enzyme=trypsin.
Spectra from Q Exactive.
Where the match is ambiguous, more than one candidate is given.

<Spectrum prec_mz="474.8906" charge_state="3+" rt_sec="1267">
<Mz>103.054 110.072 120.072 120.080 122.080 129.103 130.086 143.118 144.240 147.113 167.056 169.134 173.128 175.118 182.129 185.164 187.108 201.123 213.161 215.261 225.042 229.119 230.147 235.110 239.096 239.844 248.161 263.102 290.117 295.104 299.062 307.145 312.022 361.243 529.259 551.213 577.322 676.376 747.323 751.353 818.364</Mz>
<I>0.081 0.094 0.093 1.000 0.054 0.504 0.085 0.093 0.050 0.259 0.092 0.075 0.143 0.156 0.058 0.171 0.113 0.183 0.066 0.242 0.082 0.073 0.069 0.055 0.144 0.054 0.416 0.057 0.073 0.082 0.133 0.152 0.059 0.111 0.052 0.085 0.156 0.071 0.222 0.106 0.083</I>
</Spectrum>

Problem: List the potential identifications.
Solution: FDDVKAPVDEC[Carbamidomethyl]K, probability 99%

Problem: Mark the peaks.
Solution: 120.08 is imm. F; 129.10 is y1-H2O; 147.11 is y1; 747.32 is y6; 307.15 is y2; 551.21 is y4; 130.09 is y1-NH3; 818.36 is y7; 290.12 is y2-NH3; 263.10 is b2; 235.11 is a2

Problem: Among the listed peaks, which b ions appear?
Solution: b2.

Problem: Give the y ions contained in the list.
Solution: y1, y2, y4, y6 and y7.

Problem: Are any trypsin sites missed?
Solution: The chain stayed uncut after K5, which makes 1.

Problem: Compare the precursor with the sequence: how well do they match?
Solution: Computed m/z 474.8905, giving +0.2 ppm error.